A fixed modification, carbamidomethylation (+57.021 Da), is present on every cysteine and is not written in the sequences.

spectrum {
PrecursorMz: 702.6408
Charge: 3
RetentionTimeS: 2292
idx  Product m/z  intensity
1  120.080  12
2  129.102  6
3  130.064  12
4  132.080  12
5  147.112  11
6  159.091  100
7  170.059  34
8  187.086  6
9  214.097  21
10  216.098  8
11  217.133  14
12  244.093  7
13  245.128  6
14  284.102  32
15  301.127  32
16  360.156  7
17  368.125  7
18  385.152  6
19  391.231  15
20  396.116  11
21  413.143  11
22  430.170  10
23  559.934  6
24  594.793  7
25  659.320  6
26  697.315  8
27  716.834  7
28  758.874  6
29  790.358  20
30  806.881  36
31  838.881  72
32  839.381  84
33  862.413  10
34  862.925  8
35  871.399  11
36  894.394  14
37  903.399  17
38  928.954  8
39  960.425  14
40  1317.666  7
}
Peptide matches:
1) WNEPFDETYTREM[Oxidation]PFK - 0.99
PTMs: oxidation on M13; Chemical formula: C96H132N22O30S; Theoretical neutral mass: 2104.9200 Da; Error: -9.2 ppm; Matched intensity: 77%; From protein: Serpin B9 (SERPINB9, P50453); Location: 171-186; Measured neutral mass: 2104.901 Da
Annotation: 120.080: F immonium; 129.102: y1-H2O; 147.112: y1; 159.091: W immonium; 216.098: internal NE-CO; 217.133: internal PF-CO; 244.093: internal NE; 245.128: internal PF; 284.102: b2-NH3; 301.127: b2; 360.156: internal PFD; 391.231: y3; 413.143: b3-NH3; 430.170: b3; 594.793: y9(2+); 659.320: y10(2+); 716.834: y11(2+); 790.358: y12(2+); 806.881: y13-CH4SO(2+); 838.881: y13(2+); 839.381: y13(2+) 13C; 871.399: y14-CH4SO(2+); 894.394: y14-H2O(2+); 903.399: y14(2+); 960.425: y15(2+)

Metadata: The biological material was derived from Homo sapiens. Enzyme: trypsin. Dissociation method: HCD.